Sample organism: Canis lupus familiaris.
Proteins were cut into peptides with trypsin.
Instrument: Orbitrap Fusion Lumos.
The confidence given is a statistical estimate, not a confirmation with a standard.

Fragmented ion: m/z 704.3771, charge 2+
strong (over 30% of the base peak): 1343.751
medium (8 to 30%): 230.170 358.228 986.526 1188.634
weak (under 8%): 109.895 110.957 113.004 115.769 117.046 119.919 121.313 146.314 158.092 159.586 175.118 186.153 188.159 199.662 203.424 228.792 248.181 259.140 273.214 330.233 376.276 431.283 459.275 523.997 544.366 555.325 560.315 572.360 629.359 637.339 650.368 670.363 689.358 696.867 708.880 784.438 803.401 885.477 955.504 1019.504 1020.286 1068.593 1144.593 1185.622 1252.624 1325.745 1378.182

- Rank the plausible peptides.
  * (+229.16)-QTLM(+15.99)ENGITR (prob. 0.99)

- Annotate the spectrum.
  y1-NH3: 158.092
y1: 175.118
tag ion: 230.170
y2-NH3: 259.140
a1: 330.233
b1: 358.228
a2: 431.283
b2: 459.275
a3: 544.366
y5: 560.315
b3: 572.360
y6: 689.358
b5-CH4SO: 784.438
y8-CH4SO: 885.477
b7-CH4SO: 955.504
y9-CH4SO: 986.526
b7: 1019.504
b8-CH4SO: 1068.593